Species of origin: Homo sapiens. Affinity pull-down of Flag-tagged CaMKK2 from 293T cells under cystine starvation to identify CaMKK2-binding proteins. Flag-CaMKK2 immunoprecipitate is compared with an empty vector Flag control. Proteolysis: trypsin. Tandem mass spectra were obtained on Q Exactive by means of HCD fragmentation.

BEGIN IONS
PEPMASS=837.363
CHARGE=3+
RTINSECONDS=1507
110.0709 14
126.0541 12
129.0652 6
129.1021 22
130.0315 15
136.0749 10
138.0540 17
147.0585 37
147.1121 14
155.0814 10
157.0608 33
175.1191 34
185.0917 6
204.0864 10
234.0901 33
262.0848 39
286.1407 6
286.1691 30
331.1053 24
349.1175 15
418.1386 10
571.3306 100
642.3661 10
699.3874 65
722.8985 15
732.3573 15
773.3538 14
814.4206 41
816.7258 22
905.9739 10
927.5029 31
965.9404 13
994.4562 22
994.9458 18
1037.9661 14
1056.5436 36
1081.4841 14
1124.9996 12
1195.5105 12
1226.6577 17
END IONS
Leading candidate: C(pam)SSSSGGGSSGDEDGLELDGAPGGGKR
Est. probability: 75%
Observed mass: 2509.067 Da
Fragment ions: 175.1191: y1, 571.3306: y6, 286.1691: y6++, 642.3661: y7, 699.3874: y8, 814.4206: y9, 927.5029: y10, 1056.5436: y11, 1226.6577: y13, 965.9404: y21++, 994.4562: y22++, 1037.9661: y23++, 1081.4841: y24++, 1124.9996: y25++, 262.0848: b2, 349.1175: b3, 331.1053: b3-H2O, 418.1386: b4-H2O, 147.0585: a1, 234.0901: a2, 129.0652: internal GA, 155.0814: internal PG, 286.1407: internal DGL